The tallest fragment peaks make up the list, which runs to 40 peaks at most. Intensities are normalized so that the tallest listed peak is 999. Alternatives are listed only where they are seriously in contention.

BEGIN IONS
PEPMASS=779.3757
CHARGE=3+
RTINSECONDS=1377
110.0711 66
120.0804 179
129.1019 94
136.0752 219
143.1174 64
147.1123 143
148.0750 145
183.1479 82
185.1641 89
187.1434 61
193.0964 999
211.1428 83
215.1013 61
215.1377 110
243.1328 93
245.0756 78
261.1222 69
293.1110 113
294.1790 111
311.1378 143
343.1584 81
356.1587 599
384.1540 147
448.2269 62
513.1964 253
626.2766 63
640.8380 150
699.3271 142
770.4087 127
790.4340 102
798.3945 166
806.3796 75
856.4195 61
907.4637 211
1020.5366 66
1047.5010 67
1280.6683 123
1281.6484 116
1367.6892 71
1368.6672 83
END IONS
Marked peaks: 147.1123 -> y_1+ +K, 294.1790 -> y_2+ +F, 770.4087 -> y_6+, 907.4637 -> y_7+ +H, 1020.5366 -> y_8+ +I, 1280.6683 -> y_10+ +PY, 640.8380 -> y_10++, 1367.6892 -> y_11+ +S, 806.3796 -> y_13++ +DE, 384.1540 -> b_2+ +[+57.0215]-YY, 513.1964 -> b_3+ +E, 626.2766 -> b_4+ +L, 129.1019 -> y_1-H2O+, 193.0964 -> a_1+, 356.1587 -> a_2+, 215.1013 -> internal VD, 215.1377 -> internal EL-CO, 243.1328 -> internal EL, 245.0756 -> internal DE, 261.1222 -> internal PY, 293.1110 -> internal YE, 110.0711 -> H immonium, 120.0804 -> F immonium, 136.0752 -> Y immonium
Hits: {"[+57.0215]-YYELVDESPYIHFLSEFK": "70%", "something unlisted": "30%"}
Observed mass: 2335.105 Da

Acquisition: Species listed for the study: Dictyostelium discoideum and Salmonella enterica subsp. enterica serovar Typhimurium str. 14028S. Recorded for this sample: fraction: gel slice 6. The peptides come from proteins digested with trypsin. The mass spectrometer used was Q Exactive, with HCD as the fragmentation method.